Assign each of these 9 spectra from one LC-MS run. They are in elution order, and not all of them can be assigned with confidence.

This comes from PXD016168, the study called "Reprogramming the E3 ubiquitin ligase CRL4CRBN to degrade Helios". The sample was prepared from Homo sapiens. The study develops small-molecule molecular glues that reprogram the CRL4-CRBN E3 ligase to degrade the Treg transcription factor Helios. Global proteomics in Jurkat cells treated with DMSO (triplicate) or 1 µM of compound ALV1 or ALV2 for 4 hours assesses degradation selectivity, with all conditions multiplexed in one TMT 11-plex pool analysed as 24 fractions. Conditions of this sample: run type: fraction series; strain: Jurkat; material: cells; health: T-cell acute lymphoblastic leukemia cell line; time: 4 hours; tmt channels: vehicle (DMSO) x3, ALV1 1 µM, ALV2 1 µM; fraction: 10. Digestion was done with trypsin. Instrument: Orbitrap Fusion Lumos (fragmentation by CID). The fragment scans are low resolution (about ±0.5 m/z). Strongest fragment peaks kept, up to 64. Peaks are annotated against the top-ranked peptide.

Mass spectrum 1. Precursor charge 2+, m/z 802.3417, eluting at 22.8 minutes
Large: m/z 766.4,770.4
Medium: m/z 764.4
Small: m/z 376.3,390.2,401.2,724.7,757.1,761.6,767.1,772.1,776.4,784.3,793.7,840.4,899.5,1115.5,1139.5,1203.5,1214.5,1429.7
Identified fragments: 401.2 y3 | 840.4 y6 | 1115.5 y8 | 1214.5 y9 | 390.2 b1 | 764.4 b4 | 1203.5 b7 | 1429.7 b9 | 793.7 precursor-H2O²⁺
First choice: (+229.16)-C(+57.02)VC(+57.02)DYM(+15.99)EPER, probability 99%
Precursor mass error: +0.6 ppm
Matched intensity: 21%
Source protein: Tuberin (TSC2, P49815)

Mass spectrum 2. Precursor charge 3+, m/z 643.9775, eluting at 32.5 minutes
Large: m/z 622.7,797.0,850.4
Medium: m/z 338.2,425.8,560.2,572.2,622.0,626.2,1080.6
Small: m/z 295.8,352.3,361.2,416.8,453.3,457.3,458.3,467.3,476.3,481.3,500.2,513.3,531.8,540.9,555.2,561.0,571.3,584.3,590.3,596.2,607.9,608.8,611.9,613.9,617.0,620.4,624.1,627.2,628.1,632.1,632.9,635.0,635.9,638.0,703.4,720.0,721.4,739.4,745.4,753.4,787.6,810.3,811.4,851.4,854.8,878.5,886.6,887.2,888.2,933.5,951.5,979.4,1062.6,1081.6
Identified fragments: 338.2 y2 | 453.3 y3 | 590.3 y4 | 753.4 y5 | 425.8 y6²⁺ | 979.4 y7 | 457.3 b2 | 620.4 b3 | 721.4 b4 | 951.5 b6 | 739.4 b10²⁺ | 797.0 b11²⁺ | 878.5 b12²⁺ | 572.2 y4-H2O | 703.4 b4-H2O | 933.5 b6-H2O | 540.9 y8²⁺ or b7²⁺ | 850.4 y6 or b5 | 1080.6 b7 or y8
First choice: (+229.16)-VQYTETEPYHN(+0.98)YR, probability 99%
Precursor mass error: -0.0 ppm
Matched intensity: 45%
Source protein: Zinc finger CCCH domain-containing protein 18 (ZC3H18, Q86VM9)

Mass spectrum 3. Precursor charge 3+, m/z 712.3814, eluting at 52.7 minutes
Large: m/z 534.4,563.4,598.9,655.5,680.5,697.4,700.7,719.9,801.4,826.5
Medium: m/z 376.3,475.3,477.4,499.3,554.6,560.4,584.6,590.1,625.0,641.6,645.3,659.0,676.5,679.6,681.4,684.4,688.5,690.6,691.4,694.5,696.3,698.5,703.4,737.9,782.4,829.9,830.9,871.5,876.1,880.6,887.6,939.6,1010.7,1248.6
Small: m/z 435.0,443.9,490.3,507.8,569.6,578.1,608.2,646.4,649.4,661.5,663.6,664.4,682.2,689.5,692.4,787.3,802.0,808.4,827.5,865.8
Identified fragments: no assignments
First choice: unidentified

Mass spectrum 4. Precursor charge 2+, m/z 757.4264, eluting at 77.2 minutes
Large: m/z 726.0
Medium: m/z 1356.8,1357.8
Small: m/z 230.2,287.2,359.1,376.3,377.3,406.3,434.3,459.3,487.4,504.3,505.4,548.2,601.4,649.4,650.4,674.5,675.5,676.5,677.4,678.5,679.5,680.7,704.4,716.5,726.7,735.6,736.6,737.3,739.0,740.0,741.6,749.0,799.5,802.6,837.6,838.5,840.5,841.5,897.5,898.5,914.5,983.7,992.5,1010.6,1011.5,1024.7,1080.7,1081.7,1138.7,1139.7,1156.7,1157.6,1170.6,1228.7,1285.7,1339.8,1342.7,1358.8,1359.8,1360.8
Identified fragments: 376.3 y1 | 504.3 y2 | 674.5 y4 | 837.6 y5 | 677.4 b5 | 840.5 b6 | 897.5 b7 | 1010.6 b8 | 1138.7 b9 | 992.5 b8-H2O | 377.3 y1 M+1
First choice: (+229.16)-GFGGQ(+0.98)YGIQK(+229.16), probability 85%
Precursor mass error: +2.7 ppm
Matched intensity: 10%
Source protein: Hematopoietic lineage cell-specific protein (HCLS1, P14317)

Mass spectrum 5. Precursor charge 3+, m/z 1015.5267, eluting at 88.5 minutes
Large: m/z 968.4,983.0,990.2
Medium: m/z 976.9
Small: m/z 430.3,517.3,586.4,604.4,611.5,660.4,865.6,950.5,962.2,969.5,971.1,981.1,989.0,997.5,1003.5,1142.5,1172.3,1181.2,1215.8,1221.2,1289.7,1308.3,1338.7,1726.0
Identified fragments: 1726.0 y18 | 990.2 y20²⁺ | 430.3 b2 | 604.4 b4 | 586.4 b4-H2O | 968.4 b8-H3PO4 | 983.0 precursor-H3PO4³⁺ | 969.5 b8-H3PO4 M+1
First choice: (+229.16)-TVSSPPTS(+79.97)PRPGSAATVSASTSNIIPPR, probability 75%; (+229.16)-TVSS(+79.97)PPTSPRPGSAATVSASTSNIIPPR, probability 10%
Source protein: Signal recognition particle subunit SRP72 (SRP72, O76094)

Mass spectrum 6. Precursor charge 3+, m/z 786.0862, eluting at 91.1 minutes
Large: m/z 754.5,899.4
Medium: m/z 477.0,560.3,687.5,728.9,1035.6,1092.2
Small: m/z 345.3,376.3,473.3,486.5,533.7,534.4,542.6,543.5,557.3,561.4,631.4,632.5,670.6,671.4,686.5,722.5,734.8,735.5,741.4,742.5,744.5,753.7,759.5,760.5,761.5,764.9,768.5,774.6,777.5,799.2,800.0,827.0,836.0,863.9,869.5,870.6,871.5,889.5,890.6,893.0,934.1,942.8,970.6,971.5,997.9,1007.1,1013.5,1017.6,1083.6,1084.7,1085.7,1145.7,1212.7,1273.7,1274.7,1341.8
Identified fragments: 345.3 y3 | 473.3 y4 | 560.3 y5 | 631.4 y6 | 760.5 y7 | 889.5 y8 | 1017.6 y9 | 1145.7 y10 | 1273.7 y11 | 744.5 y13²⁺ | 557.3 b3 | 741.4 b5 | 869.5 b6 | 970.6 b7 | 1083.6 b8 | 899.4 b14²⁺ | 742.5 y7-H2O | 477.0 b7-H2O²⁺ | 561.4 y5 M+1 | 632.5 y6 M+1 | 761.5 y7 M+1 | 1274.7 y11 M+1
First choice: (+229.16)-QAQLAQTLQQQEQ(+0.98)ASQGLR, probability 40%; (+229.16)-QAQLAQTLQQQ(+0.98)EQASQGLR, probability 30%; (+229.16)-QAQLAQTLQ(+0.98)QQEQASQGLR, probability 10%; (+229.16)-QAQLAQTLQQ(+0.98)QEQASQGLR, probability 5%
Source protein: Nuclear mitotic apparatus protein 1 (NUMA1, Q14980)

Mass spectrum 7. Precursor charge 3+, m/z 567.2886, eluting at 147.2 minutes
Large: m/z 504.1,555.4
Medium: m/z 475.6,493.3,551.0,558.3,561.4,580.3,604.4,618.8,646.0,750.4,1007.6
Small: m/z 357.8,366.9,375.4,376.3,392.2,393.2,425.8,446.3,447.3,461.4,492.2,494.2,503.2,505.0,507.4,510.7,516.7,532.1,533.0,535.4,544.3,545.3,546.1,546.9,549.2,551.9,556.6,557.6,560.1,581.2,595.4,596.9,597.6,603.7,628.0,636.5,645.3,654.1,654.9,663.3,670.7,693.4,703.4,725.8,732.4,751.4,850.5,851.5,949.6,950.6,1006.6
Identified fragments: 392.2 y3 | 493.3 y4 | 580.3 y5 | 693.4 y6 | 750.4 y7 | 703.4 b4 | 850.5 b5 | 949.6 b6 | 475.6 b6²⁺ | 1006.6 b7 | 504.1 b7²⁺ | 561.4 precursor-H2O³⁺ | 393.2 y3 M+1 | 494.2 y4 M+1
First choice: (+229.16)-WTDAFVGLSTC(+57.02)GR isolated at M+1, probability 99%
Matched intensity: 28%
Source protein: Carbohydrate deacetylase (YDJC, A8MPS7)

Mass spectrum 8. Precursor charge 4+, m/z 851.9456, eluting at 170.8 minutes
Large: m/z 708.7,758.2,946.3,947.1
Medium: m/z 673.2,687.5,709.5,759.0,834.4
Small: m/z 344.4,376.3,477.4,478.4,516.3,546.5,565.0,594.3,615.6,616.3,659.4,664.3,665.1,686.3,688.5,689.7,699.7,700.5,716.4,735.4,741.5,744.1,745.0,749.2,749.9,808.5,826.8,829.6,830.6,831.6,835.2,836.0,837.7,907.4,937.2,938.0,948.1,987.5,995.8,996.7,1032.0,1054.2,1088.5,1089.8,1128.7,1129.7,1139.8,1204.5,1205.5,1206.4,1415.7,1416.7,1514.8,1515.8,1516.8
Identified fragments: 376.3 y1 | 477.4 y2 | 687.5 y4 | 344.4 y4²⁺ | 946.3 y15²⁺ | 995.8 y16²⁺ | 1088.5 y18²⁺ | 659.4 b4 | 829.6 b6 | 1128.7 b9 | 673.2 b11²⁺ | 1415.7 b12 | 708.7 b12²⁺ | 1514.8 b13 | 758.2 b13²⁺ | 937.2 y15-H2O²⁺ | 688.5 y4 M+1 | 830.6 b6 M+1 | 1129.7 b9 M+1 | 1416.7 b12 M+1
First choice: (+229.16)-MGQLGLGNQTDAVPSPAQIM(+15.99)YN(+0.98)GQPITK(+229.16), probability 85%
Precursor mass error: +0.3 ppm
Matched intensity: 55%
Source protein: Protein RCC2 (RCC2, Q9P258)

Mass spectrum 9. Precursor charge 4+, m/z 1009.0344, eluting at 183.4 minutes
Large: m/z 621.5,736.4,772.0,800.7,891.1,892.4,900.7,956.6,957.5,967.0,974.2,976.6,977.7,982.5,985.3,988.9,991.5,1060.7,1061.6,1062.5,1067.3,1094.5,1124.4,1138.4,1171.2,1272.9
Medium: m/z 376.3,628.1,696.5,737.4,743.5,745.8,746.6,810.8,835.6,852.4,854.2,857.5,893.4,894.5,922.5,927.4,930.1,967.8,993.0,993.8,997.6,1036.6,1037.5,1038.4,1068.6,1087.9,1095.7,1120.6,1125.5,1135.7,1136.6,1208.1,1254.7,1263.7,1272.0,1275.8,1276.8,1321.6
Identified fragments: 376.3 y1 | 621.5 y4 | 736.4 y5 | 835.6 y6 | 922.5 y7 | 1036.6 y8 | 1135.7 y9 | 1263.7 y10 | 1272.0 y21²⁺ | 1321.6 y22²⁺ | 1038.4 b8 | 1254.7 b10 | 696.5 b11²⁺ | 1124.4 b18²⁺ | 737.4 y5 M+1 | 1136.6 y9 M+1
First choice: (+229.16)-TPLHAAAFTDHVEC(+57.02)LQLLLSHNAQVNSVDSTGK(+229.16) isolated at M+1, probability 98%
Matched intensity: 21%
Source protein: Serine/threonine-protein phosphatase 6 regulatory ankyrin repeat subunit A (ANKRD28, O15084)